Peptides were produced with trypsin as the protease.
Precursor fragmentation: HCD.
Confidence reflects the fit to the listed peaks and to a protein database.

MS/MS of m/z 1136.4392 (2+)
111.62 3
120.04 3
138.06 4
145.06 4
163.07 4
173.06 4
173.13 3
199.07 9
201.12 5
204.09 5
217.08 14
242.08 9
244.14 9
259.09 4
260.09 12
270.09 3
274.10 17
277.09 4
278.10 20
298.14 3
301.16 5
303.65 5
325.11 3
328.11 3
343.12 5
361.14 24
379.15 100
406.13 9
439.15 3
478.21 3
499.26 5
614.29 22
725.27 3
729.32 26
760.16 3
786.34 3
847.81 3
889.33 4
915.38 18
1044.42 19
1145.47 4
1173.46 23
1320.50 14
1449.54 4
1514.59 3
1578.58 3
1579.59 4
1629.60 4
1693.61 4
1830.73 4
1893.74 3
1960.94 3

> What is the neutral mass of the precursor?
2270.864 Da, obtained as 2 × (m/z − 1.00728).

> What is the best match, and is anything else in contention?
RSGPTDDGEEEM(+15.99)EEDTVTN(+0.98)GS - confident, 98%

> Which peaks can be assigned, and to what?
y4 = 379.15 | b7 = 729.32 | y4-H2O = 361.14 | b11 = 1173.46 | b6 = 614.29 | y3 = 278.10 | b10 = 1044.42 | b9 = 915.38 | internal-TN(+0.98)G = 274.10 | b12 = 1320.50 | internal-TD = 217.08 | y3-H2O = 260.09 | internal-TD-H2O = 199.07 | b2 = 244.14 | internal-EEM(+15.99) = 406.13 | b3 = 301.16 | b5 = 499.26 | internal-TV = 201.12 | b16-NH3^2+ = 889.33 | y2 = 163.07 | y2-H2O = 145.06 | b14 M+1 = 1579.59 | b15 = 1693.61 | internal-DG = 173.06 | a11 = 1145.47 | b13 = 1449.54 | internal-EE = 259.09 | internal-EM(+15.99) = 277.09 | b14 = 1578.58 | b17 = 1893.74 | y5 = 478.21 | b8 = 786.34 | b14-CH4SO = 1514.59 | b13^2+ = 725.27 | internal-TV-CO = 173.13